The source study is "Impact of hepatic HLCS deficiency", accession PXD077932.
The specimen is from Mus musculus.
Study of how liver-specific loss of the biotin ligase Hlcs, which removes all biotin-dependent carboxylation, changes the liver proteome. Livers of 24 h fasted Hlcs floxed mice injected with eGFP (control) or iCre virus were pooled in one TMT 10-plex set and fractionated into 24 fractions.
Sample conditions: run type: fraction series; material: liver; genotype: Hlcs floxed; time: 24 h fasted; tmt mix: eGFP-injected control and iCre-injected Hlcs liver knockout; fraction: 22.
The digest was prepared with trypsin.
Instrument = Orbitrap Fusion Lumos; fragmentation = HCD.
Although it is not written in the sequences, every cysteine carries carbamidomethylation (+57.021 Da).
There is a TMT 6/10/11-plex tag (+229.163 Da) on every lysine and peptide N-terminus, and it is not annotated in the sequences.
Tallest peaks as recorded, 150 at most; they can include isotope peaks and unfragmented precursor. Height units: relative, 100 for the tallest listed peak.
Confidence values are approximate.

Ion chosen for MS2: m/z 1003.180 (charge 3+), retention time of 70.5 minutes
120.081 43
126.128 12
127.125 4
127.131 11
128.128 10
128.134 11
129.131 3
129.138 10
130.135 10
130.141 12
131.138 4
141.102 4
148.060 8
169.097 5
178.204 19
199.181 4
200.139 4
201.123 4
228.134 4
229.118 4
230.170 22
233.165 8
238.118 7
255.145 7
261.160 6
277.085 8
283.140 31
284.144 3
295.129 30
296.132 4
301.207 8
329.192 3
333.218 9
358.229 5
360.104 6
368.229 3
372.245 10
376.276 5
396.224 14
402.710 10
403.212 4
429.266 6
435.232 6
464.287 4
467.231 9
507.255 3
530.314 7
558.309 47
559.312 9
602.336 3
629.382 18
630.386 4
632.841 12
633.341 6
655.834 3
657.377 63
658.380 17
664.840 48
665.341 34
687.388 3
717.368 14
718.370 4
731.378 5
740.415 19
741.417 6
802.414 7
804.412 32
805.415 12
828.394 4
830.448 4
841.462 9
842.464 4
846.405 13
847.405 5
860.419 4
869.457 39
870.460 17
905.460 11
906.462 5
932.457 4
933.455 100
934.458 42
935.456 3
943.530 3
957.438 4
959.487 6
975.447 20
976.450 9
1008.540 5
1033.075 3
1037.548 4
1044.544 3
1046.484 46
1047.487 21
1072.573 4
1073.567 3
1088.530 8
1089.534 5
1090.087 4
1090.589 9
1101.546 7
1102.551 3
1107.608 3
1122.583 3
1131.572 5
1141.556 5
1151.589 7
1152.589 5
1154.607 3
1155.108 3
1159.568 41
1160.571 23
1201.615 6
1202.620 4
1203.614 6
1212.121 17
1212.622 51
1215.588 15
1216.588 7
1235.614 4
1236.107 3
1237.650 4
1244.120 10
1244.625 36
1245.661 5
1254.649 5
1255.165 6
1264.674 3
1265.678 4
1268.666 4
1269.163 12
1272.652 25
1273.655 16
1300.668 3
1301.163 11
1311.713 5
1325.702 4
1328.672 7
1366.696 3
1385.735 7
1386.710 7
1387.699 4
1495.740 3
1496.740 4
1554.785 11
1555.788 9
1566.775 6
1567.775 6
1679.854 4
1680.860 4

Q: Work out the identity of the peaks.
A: F immonium 120.081; tag reporter 126.128; tag reporter 127.125; tag reporter 127.131; tag reporter 128.128; tag reporter 128.134; tag reporter 129.131; tag reporter 129.138; tag reporter 130.135; tag reporter 130.141; tag reporter 131.138; y(1)+ 148.060; whole tag 230.170; PAN internal 283.140; PAN internal M+1 284.144; y(2)+ 295.129; y(2)+ M+1 296.132; b(1)+ 301.207; DED internal 360.104; b(2)+ 372.245; PANL internal 396.224; b(3)+ 429.266; a(4)+ 530.314; b(4)+ 558.309; b(4)+ M+1 559.312; EKD internal 602.336; a(5)+ 629.382; a(5)+ M+1 630.386; b(5)+ 657.377; b(5)+ M+1 658.380; AEEK internal 687.388; EEKD internal 731.378; b(6)-CH4SO+ 740.415; b(6)-CH4SO+ M+1 741.417; b(6)+ 804.412; b(6)+ M+1 805.415; b(7)-CH4SO+ 869.457; b(7)-CH4SO+ M+1 870.460; a(7)+ 905.460; a(7)+ M+1 906.462; b(7)+ 933.455; b(7)+ M+1 934.458; b(7)+ M+2 935.456; b(9)-CH4SO+ 1037.548; b(9)+ 1101.546; b(9)+ M+1 1102.551; b(10)-CH4SO+ 1151.589; b(10)-CH4SO+ M+1 1152.589; b(10)+ 1215.588; b(10)+ M+1 1216.588; b(19)-NH3++ 1235.614; b(19)-NH3++ M+1 1236.107; y(8)+ 1237.650; b(19)++ 1244.120; b(11)-CH4SO+ 1264.674; b(11)-CH4SO+ M+1 1265.678; b(20)++ 1300.668; b(11)+ 1328.672; y(9)+ 1366.696; y(10)+ 1495.740; y(10)+ M+1 1496.740; y(11)+ 1566.775; y(11)+ M+1 1567.775; y(12)+ 1679.854; y(12)+ M+1 1680.860

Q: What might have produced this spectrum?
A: AAGEVM(ox)EPANLLAEEKDEDLLFE
Chance of being right: 99%

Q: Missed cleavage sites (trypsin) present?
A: Count: 1. Location: after K16.

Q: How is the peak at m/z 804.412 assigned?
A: The ion observed at m/z 804.412 is b(6)+. It represents the first 6 residues (AAGEVM), charge 1+.

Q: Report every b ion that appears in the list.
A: b1, b2, b3, b4, b5, b6, b7, b9, b10, b11, b19 and b20.